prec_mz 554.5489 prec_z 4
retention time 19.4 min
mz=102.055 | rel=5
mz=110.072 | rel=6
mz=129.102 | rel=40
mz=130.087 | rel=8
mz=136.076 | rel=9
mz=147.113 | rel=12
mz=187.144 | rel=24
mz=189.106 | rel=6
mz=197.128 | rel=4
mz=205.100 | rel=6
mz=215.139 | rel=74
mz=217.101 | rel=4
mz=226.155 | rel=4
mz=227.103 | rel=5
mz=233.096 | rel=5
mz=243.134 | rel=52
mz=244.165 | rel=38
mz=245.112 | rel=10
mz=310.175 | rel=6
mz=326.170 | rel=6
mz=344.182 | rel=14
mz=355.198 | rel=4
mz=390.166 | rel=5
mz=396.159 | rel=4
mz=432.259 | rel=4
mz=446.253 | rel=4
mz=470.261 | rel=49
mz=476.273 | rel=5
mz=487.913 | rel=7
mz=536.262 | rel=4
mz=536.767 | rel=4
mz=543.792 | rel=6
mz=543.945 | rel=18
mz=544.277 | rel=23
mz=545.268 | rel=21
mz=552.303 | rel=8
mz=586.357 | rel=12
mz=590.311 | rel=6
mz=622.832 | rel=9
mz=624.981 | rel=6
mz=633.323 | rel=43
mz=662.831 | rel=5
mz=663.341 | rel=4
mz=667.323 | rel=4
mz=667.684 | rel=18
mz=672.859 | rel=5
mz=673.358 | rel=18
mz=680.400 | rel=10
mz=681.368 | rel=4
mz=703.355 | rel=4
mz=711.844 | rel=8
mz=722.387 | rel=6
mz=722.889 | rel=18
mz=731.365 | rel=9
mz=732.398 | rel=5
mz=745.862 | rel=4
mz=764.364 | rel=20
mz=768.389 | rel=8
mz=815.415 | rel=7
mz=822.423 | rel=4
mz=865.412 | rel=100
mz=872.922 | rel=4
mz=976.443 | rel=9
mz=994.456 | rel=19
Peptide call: TLKKDPAHDEESALKEIYK
Confidence: 99%
Modifications: none
Formula: C98H159N25O33
Error: +6.0 ppm
Intensity explained: 40%
Backbone bonds with an ion: 12 of 18
Protein: DNA-directed RNA polymerase subunit beta (rpoB, B2UQY2)
Residues: 282-300
Protein's organism: Akkermansia muciniphila
Residues whose order the peaks leave open: T1-L2, P6-A7, D9-E11, S12-A13, E16-I17
Fragment annotation:
102.06 → imm E
110.07 → imm H
129.10 → y1-H2O
130.09 → y1-NH3
136.08 → imm Y
147.11 → y1
187.14 → a2
197.13 → b2-H2O
215.14 → b2
310.18 → y2
446.25 → b8 2+
476.27 → y8 2+
487.91 → y12 3+
543.95 → y14 3+
544.28 → y14 3+ 13C
552.30 → y4
586.36 → b5
624.98 → y16 3+
662.83 → y11 2+
667.32 → b12-H2O 2+
667.68 → y17 3+
680.40 → y5
711.84 → b13 2+
731.37 → y12 2+
768.39 → b14 2+
815.42 → y14 2+
872.92 → y15 2+
Probable co-eluting peptide: LETMYPEPK (2+, m/z 554.27): b2 243.13, y2 244.17, b3 344.18, y4 470.26, y5 633.32, y6 764.36, y7 865.41, y8 994.46

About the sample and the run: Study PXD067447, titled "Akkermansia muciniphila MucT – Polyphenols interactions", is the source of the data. The sample derives from Akkermansia muciniphila ATCC BAA-835. Recorded for this sample: strain: MucT (ATCC BAA-835); material: cells; medium: basal medium; treatment: vehicle control; time: 21 h. Cleavage enzyme: trypsin. Precursors were fragmented using HCD; instrument: Orbitrap Exploris 480.